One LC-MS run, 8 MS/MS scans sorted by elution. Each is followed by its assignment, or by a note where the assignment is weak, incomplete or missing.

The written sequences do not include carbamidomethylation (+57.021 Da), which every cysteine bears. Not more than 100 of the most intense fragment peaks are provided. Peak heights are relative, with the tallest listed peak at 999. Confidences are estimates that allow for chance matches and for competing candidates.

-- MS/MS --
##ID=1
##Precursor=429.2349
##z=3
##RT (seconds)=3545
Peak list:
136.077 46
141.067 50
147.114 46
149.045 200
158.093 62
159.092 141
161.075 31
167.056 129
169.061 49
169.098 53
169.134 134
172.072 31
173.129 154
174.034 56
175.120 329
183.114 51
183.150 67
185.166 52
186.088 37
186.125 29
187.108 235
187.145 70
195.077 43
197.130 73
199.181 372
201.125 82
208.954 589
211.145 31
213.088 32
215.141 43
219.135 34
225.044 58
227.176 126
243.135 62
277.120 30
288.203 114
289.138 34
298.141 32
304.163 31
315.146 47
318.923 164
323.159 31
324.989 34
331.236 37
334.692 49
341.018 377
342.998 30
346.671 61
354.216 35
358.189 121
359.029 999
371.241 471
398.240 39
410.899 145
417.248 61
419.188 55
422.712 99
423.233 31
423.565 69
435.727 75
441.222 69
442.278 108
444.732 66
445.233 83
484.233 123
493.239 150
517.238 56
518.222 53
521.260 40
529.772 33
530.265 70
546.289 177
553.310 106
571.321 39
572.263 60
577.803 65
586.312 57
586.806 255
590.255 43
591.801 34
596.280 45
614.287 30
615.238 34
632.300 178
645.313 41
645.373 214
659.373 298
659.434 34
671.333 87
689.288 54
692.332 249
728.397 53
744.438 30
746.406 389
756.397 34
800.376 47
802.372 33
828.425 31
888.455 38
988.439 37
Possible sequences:
- LLGNPVPEAPVR plus an aluminium ion in place of three protons (+23.958 Da), site not determined (90%)
Annotation: 175.120 is y1+, 371.241 is y3+, 186.125 is y3++, 442.278 is y4+, 298.141 is y5++, 692.332 is y6+, 346.671 is y6++, 888.455 is y8+, 444.732 is y8++, 530.265 is y10++, 586.806 is y11++, 227.176 is b2+, 398.240 is b4+, 158.093 is y1-NH3+, 354.216 is y3-NH3+, 289.138 is y5-H2O++, 435.727 is y8-H2O++, 493.239 is y9-NH3++, 521.260 is y10-H2O++, 577.803 is y11-H2O++, 199.181 is a2+, 423.233 is prec-H2O+++, 518.222 is internal PVPE[+23.9581]A

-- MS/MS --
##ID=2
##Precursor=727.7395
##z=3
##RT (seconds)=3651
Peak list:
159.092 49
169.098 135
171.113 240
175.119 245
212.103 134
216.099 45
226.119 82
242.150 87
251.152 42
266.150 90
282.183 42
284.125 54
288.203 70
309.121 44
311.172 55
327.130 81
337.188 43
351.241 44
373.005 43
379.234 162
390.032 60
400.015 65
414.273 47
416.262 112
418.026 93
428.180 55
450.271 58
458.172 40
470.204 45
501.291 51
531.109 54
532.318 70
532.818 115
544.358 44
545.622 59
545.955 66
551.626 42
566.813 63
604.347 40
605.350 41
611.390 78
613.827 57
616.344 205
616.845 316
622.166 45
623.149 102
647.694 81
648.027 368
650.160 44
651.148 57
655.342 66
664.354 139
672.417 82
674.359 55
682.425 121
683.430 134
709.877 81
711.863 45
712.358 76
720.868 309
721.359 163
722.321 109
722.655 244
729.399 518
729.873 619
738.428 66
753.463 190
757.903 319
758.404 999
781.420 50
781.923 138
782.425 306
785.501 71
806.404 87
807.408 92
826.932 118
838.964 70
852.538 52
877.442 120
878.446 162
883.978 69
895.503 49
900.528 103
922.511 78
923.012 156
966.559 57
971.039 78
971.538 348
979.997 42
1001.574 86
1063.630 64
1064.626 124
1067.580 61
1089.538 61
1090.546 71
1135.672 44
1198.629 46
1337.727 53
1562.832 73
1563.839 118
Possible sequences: unknown

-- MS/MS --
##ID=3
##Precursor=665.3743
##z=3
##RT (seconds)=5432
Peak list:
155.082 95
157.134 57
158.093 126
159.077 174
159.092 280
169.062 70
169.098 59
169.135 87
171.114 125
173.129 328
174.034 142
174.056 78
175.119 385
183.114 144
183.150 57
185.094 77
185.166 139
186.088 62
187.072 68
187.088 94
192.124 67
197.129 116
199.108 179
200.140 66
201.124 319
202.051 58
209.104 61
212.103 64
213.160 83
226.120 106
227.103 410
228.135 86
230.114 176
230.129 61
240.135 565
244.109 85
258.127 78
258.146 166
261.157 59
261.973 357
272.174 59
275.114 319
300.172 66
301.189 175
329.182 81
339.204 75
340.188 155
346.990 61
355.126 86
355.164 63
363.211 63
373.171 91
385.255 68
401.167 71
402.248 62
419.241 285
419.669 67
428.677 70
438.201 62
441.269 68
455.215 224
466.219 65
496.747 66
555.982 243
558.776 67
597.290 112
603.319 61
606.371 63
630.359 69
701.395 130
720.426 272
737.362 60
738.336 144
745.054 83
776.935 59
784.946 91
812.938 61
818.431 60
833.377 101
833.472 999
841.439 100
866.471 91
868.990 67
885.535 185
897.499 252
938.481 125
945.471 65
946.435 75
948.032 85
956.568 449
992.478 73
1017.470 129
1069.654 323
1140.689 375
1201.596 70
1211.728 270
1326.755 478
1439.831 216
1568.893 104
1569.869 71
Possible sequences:
- VTGAPELDAALAD[-18.0106]KIKPFR (85%)
Annotation: 175.119 is y1+, 419.241 is y3+, 885.535 is y7+, 956.568 is y8+, 1069.654 is y9+, 1140.689 is y10+, 1211.728 is y11+, 606.371 is y11++, 1326.755 is y12+, 1439.831 is y13+, 720.426 is y13++, 1568.893 is y14+, 784.946 is y14++, 833.472 is y15++, 868.990 is y16++, 897.499 is y17++, 948.032 is y18++, 201.124 is b2+, 258.146 is b3+, 329.182 is b4+, 158.093 is y1-NH3+, 183.114 is b2-H2O+, 240.135 is b3-H2O+, 173.129 is a2+, 301.189 is a4+, 159.077 is internal TG, 169.062 is internal AD[-18.0106], 169.098 is internal AP, 187.072 is internal DA, 199.108 is internal PE-CO, 212.103 is internal TGA-H2O, 226.120 is internal D[-18.0106]K, 227.103 is internal PE, 230.114 is internal TGA, 339.204 is internal D[-18.0106]KI, 340.188 is internal PEL, 355.164 is internal GAPE, 455.215 is internal PELD, 597.290 is internal PELDAA

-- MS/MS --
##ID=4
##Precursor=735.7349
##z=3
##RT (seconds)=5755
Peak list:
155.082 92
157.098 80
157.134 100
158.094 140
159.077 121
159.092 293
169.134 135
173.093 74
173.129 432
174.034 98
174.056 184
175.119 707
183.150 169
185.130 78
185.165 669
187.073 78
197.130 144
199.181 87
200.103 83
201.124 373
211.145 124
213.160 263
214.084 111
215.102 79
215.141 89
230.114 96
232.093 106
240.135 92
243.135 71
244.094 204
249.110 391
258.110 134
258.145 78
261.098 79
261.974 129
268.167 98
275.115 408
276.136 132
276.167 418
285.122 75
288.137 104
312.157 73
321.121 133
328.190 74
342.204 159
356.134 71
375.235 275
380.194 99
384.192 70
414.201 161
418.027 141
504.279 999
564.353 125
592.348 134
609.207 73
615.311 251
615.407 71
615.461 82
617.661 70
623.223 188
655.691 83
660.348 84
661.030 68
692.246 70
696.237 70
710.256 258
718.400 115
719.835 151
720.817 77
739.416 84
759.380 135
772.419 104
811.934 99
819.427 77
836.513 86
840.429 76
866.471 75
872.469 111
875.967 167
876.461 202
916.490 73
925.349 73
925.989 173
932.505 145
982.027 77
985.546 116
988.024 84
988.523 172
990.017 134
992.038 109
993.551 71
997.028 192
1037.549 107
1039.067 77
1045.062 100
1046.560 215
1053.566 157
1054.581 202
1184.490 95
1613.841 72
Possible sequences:
- VLELHKTGGSVDQLLE[-18.0106]EVTR (80%)
Annotation: 175.119 is y1+, 276.167 is y2+, 375.235 is y3+, 504.279 is y4+, 615.311 is y5+, 1613.841 is y15+, 875.967 is y16++, 932.505 is y17++, 997.028 is y18++, 1053.566 is y19++, 213.160 is b2+, 342.204 is b3+, 592.348 is b5+, 739.416 is b14++, 158.094 is y1-NH3+, 988.024 is y18-H2O++, 988.523 is y18-NH3++, 1045.062 is y19-NH3++, 185.165 is a2+, 564.353 is a5+, 380.194 is internal ELH, 876.461 is y16++ iso1

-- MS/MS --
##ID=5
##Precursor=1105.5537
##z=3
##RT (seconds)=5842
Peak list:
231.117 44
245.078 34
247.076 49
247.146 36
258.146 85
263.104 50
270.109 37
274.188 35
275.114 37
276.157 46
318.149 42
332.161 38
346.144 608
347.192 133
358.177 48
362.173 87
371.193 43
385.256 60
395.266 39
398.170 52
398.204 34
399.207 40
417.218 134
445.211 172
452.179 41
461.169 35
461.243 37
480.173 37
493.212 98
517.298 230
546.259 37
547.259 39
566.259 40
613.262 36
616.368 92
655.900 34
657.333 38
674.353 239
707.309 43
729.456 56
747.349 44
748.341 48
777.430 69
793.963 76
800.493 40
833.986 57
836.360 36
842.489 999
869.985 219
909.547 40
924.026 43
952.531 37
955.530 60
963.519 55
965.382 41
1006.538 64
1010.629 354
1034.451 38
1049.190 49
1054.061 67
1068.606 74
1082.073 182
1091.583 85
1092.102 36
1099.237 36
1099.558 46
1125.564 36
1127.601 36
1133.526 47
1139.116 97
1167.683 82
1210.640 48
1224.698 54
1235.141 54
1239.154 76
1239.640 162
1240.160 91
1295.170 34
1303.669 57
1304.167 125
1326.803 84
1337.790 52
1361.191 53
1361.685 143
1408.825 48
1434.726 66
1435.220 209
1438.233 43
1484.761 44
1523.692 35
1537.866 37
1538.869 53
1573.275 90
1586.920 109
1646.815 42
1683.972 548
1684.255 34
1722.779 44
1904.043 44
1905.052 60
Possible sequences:
- VDMVFDEGGSIGSDGYPPYSTKPLALVGLAEK via the M+2 peak (99%)
Annotation: 276.157 is y2+, 347.192 is y3+, 517.298 is y5+, 616.368 is y6+, 729.456 is y7+, 800.493 is y8+, 1010.629 is y10+, 1326.803 is y13+, 1586.920 is y15+, 793.963 is y15++, 1683.972 is y16+, 842.489 is y16++, 924.026 is y17++, 1904.043 is y18+, 952.531 is y18++, 1082.073 is y21++, 1210.640 is y24++, 1239.154 is y25++, 1303.669 is y26++, 1361.191 is y27++, 1434.726 is y28++, 346.144 is b3+, 445.211 is b4+, 707.309 is b6+, 836.360 is b7+, 258.146 is y2-H2O+, 833.986 is y16-NH3++, 1295.170 is y26-NH3++, 318.149 is a3+, 417.218 is a4+, 231.117 is internal MV, 245.078 is internal DE, 247.076 is internal DM, 247.146 is internal VF, 263.104 is internal FD, 358.177 is internal YPP, 362.173 is internal VFD, 371.193 is internal GLAE, 395.266 is internal PLAL, 493.212 is internal DMVF, 546.259 is internal PPYST, 674.353 is internal PPYSTK, 547.259 is internal PPYST iso1, 1304.167 is y26++ iso1, 1361.685 is y27++ iso1, 1435.220 is y28++ iso1, 1905.052 is y18+ iso1

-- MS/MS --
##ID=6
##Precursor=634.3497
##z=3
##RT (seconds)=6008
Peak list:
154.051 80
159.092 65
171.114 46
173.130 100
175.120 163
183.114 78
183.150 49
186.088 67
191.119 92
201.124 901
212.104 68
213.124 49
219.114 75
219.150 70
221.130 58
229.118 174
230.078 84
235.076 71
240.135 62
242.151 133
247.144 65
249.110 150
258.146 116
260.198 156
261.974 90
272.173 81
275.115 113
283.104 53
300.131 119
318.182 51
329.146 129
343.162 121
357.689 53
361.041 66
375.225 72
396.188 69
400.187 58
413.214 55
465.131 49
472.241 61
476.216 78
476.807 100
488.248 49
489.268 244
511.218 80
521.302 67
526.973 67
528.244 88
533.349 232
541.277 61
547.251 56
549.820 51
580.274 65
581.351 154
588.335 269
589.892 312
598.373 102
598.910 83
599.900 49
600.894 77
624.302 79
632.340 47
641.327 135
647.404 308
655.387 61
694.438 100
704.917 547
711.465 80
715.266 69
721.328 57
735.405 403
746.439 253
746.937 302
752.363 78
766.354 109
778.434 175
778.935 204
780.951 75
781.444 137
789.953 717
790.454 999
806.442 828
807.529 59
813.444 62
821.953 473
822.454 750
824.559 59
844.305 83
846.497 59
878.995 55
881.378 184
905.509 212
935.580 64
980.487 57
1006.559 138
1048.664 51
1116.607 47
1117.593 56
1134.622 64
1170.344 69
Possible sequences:
- SGLSM[+15.9949]DDILQLIGLRPR via the M+1 peak (99%)
Annotation: 175.120 is y1+, 272.173 is y2+, 598.373 is y5+, 711.465 is y6+, 476.807 is y8++, 533.349 is y9++, 589.892 is y10++, 647.404 is y11++, 704.917 is y12++, 778.434 is y13++, 821.953 is y14++, 258.146 is b3+, 581.351 is y5-NH3+, 694.438 is y6-NH3+, 807.529 is y7-NH3+, 935.580 is y8-NH3+, 1048.664 is y9-NH3+, 746.439 is y13-CH4SO++, 789.953 is y14-CH4SO++, 813.444 is y14-NH3++, 240.135 is b3-H2O+, 465.131 is internal SM[+15.9949]DD, 746.937 is y13-CH4SO++ iso1, 778.935 is y13++ iso1, 790.454 is y14-CH4SO++ iso1, 822.454 is y14++ iso1

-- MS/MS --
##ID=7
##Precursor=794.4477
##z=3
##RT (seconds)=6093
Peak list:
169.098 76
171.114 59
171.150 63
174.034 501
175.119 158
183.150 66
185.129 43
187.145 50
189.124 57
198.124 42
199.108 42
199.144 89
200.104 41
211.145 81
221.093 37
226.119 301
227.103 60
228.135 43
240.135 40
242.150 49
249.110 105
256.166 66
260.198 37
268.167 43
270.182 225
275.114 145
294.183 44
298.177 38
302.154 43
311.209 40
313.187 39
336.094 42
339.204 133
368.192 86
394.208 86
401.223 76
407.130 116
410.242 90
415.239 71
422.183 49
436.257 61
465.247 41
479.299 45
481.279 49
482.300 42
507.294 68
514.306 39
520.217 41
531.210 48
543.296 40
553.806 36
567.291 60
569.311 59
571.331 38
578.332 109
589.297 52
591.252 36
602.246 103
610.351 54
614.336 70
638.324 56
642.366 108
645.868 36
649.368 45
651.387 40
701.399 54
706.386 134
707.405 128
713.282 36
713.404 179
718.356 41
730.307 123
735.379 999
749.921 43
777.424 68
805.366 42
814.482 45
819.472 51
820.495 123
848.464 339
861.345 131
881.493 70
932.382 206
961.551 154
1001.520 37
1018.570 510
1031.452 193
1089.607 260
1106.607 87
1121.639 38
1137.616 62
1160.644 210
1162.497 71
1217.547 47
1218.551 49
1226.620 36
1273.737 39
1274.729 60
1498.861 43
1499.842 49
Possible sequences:
- VVAMLGAAPAPQIAAGIIPATFSGR via the M+2 peak (99%)
Annotation: 175.119 is y1+, 567.291 is y5+, 638.324 is y6+, 735.379 is y7+, 368.192 is y7++, 848.464 is y8+, 961.551 is y9+, 481.279 is y9++, 1018.570 is y10+, 1089.607 is y11+, 1160.644 is y12+, 1273.737 is y13+, 701.399 is y14++, 749.921 is y15++, 199.144 is b2+, 270.182 is b3+, 401.223 is b4+, 514.306 is b5+, 571.331 is b6+, 642.366 is b7+, 713.404 is b8+, 881.493 is b10+, 1106.607 is b12+, 718.356 is y7-NH3+, 171.150 is a2+, 169.098 is internal AP, 171.114 is internal VA, 183.150 is internal IP-CO, 185.129 is internal IA, 198.124 is internal PQ-CO, 200.104 is internal GAA, 211.145 is internal IP, 226.119 is internal PQ, 240.135 is internal AAP, 242.150 is internal QI, 256.166 is internal IAA, 302.154 is internal VAM, 313.187 is internal QIA, 339.204 is internal PQI, 394.208 is internal PAPQ, 410.242 is internal APQI, 415.239 is internal VAML, 507.294 is internal PAPQI, 578.332 is internal PAPQIA, 1274.729 is y13+ iso1

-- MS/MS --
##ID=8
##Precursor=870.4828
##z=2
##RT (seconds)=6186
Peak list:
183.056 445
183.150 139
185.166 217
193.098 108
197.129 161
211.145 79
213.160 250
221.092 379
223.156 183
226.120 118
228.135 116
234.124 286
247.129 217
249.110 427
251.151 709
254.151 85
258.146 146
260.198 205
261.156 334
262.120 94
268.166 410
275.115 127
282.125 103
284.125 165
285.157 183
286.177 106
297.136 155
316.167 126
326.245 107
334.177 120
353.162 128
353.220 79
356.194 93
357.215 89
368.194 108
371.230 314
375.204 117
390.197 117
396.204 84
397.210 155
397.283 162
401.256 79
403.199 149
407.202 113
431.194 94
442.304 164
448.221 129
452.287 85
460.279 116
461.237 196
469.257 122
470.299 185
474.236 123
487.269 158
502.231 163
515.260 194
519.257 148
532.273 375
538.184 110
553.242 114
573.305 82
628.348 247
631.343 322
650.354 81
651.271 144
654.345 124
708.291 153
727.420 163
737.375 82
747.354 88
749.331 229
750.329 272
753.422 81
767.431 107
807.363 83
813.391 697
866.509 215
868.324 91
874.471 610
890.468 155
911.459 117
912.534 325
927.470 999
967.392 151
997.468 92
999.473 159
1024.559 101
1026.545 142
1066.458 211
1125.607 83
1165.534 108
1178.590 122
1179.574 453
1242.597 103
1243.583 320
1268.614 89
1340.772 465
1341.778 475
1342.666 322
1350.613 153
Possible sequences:
- IVTGVPDAIPGVGGFIVE (75%)
Annotation: 247.129 is y2+, 874.471 is y9+, 213.160 is b2+, 371.230 is b4+, 470.299 is b5+, 753.422 is b8+, 866.509 is b9+, 353.220 is b4-H2O+, 452.287 is b5-H2O+, 185.166 is a2+, 442.304 is a5+

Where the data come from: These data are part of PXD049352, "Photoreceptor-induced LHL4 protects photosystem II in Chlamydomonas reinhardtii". The sample comes from Chlamydomonas reinhardtii. Mildly lysed cells crosslinked with DMTMM, thylakoids purified and separated by BN-PAGE; LHL4 bands excised, re-crosslinked, in-gel digested; 180 min LC gradient, Orbitrap Exploris 480, stepped HCD, charge 3-8. Proteolytic enzyme: trypsin. The experiment used Orbitrap Exploris 480 as its mass spectrometer.